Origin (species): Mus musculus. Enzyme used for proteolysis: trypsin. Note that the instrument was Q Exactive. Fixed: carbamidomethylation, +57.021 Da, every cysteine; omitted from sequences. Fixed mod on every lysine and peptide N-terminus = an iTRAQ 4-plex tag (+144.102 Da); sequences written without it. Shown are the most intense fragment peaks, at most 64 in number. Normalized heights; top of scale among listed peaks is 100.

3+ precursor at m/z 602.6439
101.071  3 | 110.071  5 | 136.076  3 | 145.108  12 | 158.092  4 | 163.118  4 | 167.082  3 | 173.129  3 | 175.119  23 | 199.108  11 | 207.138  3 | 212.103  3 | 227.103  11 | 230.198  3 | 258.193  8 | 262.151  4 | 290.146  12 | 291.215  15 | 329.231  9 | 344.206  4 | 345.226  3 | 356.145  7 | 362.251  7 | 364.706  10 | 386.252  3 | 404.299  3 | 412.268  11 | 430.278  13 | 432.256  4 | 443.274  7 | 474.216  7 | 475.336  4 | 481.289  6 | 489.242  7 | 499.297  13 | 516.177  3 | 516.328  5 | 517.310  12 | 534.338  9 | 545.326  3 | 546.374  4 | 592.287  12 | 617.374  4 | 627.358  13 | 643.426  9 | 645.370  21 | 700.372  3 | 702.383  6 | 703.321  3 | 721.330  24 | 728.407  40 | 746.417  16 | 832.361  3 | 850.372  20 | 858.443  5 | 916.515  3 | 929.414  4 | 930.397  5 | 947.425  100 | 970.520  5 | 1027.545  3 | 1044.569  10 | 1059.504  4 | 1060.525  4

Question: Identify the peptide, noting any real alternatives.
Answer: {"IATSQTIPEECSGIR": "99%"}

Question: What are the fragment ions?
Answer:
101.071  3 immonium Q | 110.071  5 ? | 136.076  3 ? | 145.108  12 tag ion | 158.092  4 y(1)-NH3 | 163.118  4 ? | 167.082  3 ? | 173.129  3 ? | 175.119  23 y(1) | 199.108  11 int PE-CO | 207.138  3 ? | 212.103  3 ? | 227.103  11 int PE | 230.198  3 a(1) | 258.193  8 b(1) | 262.151  4 ? | 290.146  12 ? | 291.215  15 ? | 329.231  9 b(2) | 344.206  4 ? | 345.226  3 y(3) | 356.145  7 int PEE | 362.251  7 ? | 364.706  10 ? | 386.252  3 ? | 404.299  3 ? | 412.268  11 b(3)-H2O | 430.278  13 b(3) | 432.256  4 y(4) | 443.274  7 ? | 474.216  7 y(8)(2+) | 475.336  4 ? | 481.289  6 ? | 489.242  7 ? | 499.297  13 b(4)-H2O | 516.177  3 int PEEC | 516.328  5 ? | 517.310  12 b(4) | 534.338  9 ? | 545.326  3 ? | 546.374  4 ? | 592.287  12 y(5) | 617.374  4 a(5) | 627.358  13 b(5)-H2O | 643.426  9 ? | 645.370  21 b(5) | 700.372  3 ? | 702.383  6 ? | 703.321  3 y(6)-H2O | 721.330  24 y(6) | 728.407  40 b(6)-H2O | 746.417  16 b(6) | 832.361  3 y(7)-H2O | 850.372  20 y(7) | 858.443  5 ? | 916.515  3 ? | 929.414  4 y(8)-H2O | 930.397  5 y(8)-NH3 | 947.425  100 y(8) | 970.520  5 ? | 1027.545  3 ? | 1044.569  10 ? | 1059.504  4 ? | 1060.525  4 ?

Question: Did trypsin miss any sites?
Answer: There are none.